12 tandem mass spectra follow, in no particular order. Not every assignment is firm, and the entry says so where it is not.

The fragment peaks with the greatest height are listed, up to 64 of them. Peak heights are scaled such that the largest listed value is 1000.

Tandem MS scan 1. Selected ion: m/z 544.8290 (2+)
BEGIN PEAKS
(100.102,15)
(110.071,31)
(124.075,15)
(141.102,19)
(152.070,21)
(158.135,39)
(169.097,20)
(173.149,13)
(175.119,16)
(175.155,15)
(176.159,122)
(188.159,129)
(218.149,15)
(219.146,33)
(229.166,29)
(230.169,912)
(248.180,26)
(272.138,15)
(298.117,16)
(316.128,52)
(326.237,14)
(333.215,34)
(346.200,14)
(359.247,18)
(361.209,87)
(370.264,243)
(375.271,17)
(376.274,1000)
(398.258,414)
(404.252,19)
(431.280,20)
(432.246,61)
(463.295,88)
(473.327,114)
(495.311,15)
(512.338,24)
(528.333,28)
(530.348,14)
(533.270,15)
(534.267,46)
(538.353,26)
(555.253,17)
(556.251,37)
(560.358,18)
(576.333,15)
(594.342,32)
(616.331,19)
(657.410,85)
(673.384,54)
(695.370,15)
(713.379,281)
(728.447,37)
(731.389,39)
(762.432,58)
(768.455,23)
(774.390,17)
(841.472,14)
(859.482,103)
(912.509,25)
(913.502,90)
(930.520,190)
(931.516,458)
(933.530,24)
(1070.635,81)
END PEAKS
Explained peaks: no assignments
Candidate: no peptide assigned

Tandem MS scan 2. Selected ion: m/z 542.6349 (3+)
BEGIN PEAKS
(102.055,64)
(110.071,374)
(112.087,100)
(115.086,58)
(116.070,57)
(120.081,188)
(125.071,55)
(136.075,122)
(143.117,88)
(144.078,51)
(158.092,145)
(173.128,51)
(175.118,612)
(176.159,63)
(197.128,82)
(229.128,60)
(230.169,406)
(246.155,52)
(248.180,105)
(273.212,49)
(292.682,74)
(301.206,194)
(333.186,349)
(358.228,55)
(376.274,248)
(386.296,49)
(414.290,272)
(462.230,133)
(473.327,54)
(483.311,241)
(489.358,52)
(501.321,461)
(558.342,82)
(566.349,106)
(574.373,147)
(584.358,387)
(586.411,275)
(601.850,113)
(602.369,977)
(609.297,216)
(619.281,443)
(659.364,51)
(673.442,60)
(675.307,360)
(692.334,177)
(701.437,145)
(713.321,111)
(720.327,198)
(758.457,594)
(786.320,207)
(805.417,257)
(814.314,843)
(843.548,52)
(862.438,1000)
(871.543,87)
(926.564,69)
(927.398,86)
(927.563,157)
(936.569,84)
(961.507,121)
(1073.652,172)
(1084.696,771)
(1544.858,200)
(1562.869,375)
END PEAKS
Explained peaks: no assignments
Candidate: unidentified

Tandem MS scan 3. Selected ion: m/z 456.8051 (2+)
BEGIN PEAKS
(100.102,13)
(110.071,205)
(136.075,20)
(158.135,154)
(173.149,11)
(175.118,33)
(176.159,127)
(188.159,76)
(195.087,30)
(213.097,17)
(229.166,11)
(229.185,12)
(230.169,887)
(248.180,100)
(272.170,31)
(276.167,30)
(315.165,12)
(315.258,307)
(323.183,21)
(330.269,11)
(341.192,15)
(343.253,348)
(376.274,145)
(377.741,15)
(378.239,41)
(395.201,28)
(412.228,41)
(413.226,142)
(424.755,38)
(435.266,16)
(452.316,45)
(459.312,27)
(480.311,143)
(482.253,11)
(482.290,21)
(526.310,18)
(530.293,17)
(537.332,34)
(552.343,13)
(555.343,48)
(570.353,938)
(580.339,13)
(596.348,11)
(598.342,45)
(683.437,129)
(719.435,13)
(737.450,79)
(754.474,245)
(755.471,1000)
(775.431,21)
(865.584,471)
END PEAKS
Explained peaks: no assignments
Candidate: unidentified

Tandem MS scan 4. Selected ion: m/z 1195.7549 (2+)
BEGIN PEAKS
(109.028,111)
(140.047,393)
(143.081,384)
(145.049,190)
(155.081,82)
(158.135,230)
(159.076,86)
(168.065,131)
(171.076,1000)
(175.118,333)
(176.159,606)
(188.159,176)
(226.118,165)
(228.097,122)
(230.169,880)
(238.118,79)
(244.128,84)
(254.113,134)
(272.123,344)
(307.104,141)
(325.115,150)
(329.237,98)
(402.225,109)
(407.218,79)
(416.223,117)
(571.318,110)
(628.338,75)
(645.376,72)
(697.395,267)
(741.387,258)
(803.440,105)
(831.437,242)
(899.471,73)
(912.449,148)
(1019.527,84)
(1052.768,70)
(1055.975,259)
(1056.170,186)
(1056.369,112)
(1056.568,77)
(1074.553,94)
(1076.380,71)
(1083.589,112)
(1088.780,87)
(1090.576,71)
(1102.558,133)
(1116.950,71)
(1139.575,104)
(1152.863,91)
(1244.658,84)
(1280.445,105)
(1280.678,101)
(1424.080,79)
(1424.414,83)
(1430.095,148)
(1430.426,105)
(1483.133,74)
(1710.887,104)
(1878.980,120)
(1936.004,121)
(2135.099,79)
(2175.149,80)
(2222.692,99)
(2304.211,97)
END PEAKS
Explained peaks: no assignments
Candidate: no confident match

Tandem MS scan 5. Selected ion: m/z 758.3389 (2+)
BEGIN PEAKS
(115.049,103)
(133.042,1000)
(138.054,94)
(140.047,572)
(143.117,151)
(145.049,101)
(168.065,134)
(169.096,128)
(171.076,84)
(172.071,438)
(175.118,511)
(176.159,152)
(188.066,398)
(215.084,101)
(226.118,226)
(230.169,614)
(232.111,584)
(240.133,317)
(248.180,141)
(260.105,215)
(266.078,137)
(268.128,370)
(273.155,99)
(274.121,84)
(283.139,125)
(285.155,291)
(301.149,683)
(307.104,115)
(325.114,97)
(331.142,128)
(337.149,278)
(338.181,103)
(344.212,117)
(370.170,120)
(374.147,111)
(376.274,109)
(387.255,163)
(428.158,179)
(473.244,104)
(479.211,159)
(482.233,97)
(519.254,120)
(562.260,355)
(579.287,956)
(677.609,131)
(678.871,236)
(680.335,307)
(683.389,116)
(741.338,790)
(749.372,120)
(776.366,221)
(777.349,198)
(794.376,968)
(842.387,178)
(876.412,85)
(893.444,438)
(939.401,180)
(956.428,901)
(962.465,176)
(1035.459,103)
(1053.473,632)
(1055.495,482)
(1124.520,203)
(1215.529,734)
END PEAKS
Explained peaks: no assignments
Candidate: none found

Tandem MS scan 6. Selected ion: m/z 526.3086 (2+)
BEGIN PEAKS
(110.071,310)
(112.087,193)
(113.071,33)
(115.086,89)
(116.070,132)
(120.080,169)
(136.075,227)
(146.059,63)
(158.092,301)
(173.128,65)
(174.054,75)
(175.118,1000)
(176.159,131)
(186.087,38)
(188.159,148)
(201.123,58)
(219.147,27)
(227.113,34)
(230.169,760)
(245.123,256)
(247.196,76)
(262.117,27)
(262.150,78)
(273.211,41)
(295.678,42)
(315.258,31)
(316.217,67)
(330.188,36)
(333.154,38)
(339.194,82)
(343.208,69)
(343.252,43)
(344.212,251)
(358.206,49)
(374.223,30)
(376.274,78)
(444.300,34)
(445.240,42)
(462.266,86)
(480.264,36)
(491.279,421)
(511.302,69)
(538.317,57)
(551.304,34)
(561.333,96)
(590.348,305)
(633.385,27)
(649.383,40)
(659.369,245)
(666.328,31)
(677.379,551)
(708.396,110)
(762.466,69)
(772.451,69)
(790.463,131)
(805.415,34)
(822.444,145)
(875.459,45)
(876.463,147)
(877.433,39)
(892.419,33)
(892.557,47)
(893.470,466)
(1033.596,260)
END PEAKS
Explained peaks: 175.118 (y1); 230.169 (cleaved tag); 677.379 (b4); 491.279 (b2); 590.348 (b3); 158.092 (y1-NH3); 245.123 (y2-NH3); 344.212 (b1); 659.369 (b4-H2O); 112.087 (immonium R-NH3); 120.080 (immonium F); 790.463 (b5); 708.396 (y6); 561.333 (y5); 462.266 (y4); 262.150 (y2); 762.466 (a5); 772.451 (b5-H2O); 316.217 (a1); 173.128 (internal SL-CO); 201.123 (internal SL); 358.206 (y3-NH3); 445.240 (y4-NH3); 649.383 (a4)
Candidate: [+229.1629]-NFVSLSR
Reliability: 90%
Next best: n/a
Formula: C44[13C]4H79N12[15N]O13
Calculated mass: 1050.6025 Da
Matched intensity: 61%
Backbone bonds with an ion: 6 of 6
Protein: Malate dehydrogenase, cytoplasmic (NEMVEDRAFT_v1g90973, A7RRY2)
Residues the ladder does not order: none

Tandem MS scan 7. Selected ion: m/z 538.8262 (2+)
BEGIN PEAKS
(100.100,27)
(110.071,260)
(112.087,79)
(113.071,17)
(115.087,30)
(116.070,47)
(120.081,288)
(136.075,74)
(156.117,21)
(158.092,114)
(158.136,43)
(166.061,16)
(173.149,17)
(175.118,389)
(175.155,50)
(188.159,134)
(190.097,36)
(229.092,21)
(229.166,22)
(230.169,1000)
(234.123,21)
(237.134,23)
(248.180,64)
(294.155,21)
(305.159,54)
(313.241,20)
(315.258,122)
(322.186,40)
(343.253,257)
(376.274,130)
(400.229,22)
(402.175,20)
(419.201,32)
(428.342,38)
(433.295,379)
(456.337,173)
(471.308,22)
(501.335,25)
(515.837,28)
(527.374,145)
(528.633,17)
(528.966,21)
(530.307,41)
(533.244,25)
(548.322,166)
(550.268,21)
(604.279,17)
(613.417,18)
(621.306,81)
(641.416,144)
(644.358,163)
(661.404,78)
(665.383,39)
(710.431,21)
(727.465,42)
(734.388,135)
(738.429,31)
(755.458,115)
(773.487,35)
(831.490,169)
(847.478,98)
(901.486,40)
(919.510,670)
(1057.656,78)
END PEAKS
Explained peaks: no assignments
Candidate: none found

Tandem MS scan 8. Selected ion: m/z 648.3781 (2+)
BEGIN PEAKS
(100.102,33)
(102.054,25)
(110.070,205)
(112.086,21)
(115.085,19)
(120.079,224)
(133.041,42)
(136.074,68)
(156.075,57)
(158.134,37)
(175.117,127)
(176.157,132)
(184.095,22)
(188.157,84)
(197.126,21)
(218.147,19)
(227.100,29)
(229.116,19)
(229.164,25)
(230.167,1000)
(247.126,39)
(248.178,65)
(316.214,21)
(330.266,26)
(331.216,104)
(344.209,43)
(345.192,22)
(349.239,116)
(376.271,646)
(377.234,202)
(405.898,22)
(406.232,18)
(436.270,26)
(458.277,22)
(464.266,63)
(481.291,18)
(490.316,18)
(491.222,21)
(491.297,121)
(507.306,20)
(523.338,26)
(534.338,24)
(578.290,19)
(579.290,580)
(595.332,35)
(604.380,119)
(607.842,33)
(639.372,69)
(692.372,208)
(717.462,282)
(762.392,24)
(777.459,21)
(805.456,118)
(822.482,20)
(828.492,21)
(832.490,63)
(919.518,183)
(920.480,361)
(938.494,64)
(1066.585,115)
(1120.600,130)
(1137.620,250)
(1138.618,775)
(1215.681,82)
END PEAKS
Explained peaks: 230.167 (cleaved tag); 376.271 (y1); 579.290 (b3); 920.480 (b6); 717.462 (y4); 120.079 (immonium F); 692.372 (b4); 377.234 (b1); 919.518 (y6); 491.297 (y2); 604.380 (y3); 805.456 (b5); 349.239 (a1); 639.372 (p-H2O++); 832.490 (y5); 464.266 (b2); 436.270 (a2); 777.459 (a5); 229.116 (internal DL)
Candidate: [+229.1629]-FSDLLDK[+229.1629]
Reliability: 95%
Next best: n/a
Formula: C54[13C]8H100N10[15N]2O17
Calculated mass: 1294.7538 Da
Matched intensity: 59%
Backbone bonds with an ion: 6 of 6
Protein: N-alpha-acetyltransferase 15, NatA auxiliary subunit (NEMVEDRAFT_v1g107042, A7S752)
Residues the ladder does not order: none

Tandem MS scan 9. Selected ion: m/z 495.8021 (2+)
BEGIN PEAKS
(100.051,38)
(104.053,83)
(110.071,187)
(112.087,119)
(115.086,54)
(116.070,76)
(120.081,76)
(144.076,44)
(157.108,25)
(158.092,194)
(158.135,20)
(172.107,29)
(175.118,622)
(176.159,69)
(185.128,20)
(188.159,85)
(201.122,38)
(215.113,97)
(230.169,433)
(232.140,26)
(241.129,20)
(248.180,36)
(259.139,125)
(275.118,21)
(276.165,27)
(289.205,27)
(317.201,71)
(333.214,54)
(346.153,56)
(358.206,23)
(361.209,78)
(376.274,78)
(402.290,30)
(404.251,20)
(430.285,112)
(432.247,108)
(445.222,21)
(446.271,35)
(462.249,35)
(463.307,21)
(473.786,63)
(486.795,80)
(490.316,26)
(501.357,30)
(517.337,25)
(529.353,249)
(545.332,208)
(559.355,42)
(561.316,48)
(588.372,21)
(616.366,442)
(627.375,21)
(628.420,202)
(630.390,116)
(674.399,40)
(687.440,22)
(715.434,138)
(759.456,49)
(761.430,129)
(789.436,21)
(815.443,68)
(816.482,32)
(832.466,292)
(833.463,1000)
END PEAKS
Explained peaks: 175.118 (y1); 616.366 (b4); 230.169 (cleaved tag); 545.332 (b3); 158.092 (y1-NH3); 112.087 (immonium R-NH3); 630.390 (y6); 432.247 (b2); 104.053 (immonium M); 486.795 (p-H2O++); 361.209 (b1); 333.214 (a1); 559.355 (y5); 446.271 (y4); 816.482 (b6); 157.108 (y1-H2O); 517.337 (a3); 358.206 (y3-NH3); 588.372 (a4); 404.251 (a2)
Candidate: [+229.1629]-MAIASLR
Reliability: 45%
Next best: [+229.1629]-MALASIR, probability 5%

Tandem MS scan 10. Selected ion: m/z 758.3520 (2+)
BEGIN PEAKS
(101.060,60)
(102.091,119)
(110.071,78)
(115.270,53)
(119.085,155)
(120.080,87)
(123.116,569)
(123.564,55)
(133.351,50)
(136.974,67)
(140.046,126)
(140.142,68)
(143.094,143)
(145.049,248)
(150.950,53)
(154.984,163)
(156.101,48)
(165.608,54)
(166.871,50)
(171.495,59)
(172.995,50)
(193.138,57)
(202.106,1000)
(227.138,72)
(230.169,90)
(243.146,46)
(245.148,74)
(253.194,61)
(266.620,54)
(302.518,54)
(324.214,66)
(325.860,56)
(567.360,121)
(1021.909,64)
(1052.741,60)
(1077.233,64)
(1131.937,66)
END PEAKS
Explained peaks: no assignments
Candidate: none found

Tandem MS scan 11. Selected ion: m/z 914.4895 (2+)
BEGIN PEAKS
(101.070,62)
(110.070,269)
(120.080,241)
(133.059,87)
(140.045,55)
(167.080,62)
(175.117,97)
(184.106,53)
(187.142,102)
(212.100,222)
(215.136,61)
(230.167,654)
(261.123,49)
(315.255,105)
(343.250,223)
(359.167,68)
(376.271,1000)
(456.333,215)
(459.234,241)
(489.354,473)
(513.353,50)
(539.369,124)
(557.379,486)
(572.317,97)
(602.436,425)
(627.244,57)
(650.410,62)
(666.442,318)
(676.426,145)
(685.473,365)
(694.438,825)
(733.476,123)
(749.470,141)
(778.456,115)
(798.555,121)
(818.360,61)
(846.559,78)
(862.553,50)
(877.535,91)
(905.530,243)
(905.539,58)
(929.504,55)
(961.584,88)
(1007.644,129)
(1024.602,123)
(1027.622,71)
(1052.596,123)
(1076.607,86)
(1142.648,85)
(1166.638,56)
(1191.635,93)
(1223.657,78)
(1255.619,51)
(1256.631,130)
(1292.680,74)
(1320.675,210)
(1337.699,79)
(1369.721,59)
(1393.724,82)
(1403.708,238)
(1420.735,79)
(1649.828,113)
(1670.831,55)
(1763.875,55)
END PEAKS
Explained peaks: no assignments
Candidate: none found

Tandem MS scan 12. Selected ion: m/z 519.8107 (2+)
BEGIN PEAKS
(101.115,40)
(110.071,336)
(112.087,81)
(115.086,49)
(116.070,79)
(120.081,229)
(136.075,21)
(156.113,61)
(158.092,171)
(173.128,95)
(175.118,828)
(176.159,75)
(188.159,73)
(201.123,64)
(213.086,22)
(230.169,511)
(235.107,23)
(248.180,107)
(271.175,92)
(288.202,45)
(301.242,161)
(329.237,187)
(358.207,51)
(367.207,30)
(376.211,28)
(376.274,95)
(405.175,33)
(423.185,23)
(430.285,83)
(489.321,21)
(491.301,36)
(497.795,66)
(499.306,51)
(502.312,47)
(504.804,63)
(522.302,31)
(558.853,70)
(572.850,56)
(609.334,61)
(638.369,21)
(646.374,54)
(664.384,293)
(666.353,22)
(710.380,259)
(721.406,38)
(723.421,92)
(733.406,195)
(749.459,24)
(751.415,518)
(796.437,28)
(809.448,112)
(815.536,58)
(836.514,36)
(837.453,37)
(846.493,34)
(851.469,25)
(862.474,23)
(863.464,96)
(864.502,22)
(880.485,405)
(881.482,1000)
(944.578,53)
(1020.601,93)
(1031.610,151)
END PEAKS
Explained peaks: 175.118 (y1); 751.415 (b5); 230.169 (cleaved tag); 664.384 (b4); 710.380 (y6); 120.081 (immonium F); 733.406 (b5-H2O); 329.237 (b1); 158.092 (y1-NH3); 301.242 (a1); 173.128 (internal SI-CO); 271.175 (y2-NH3); 723.421 (a5); 430.285 (b2); 112.087 (immonium R-NH3); 201.123 (internal SI); 609.334 (y5); 646.374 (b4-H2O); 358.207 (y3-NH3); 499.306 (b3-H2O); 288.202 (y2); 846.493 (b6-H2O); 522.302 (y4); 235.107 (internal SF); 423.185 (internal TSFS); 864.502 (b6); 489.321 (a3)
Candidate: [+229.1629]-VTSFSIR
Reliability: 90%
Next best: n/a
Formula: C44[13C]4H80N11[15N]O13
Calculated mass: 1037.6072 Da
Matched intensity: 54%
Backbone bonds with an ion: 6 of 6
Protein: Cadherin domain-containing protein (NEMVEDRAFT_v1g207897, A7S788)
Residues the ladder does not order: none

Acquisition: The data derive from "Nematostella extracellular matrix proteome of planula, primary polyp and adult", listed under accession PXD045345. The sample analysed here came from Nematostella vectensis. Enzyme used for proteolysis: trypsin. Acquisition instrument: Q Exactive.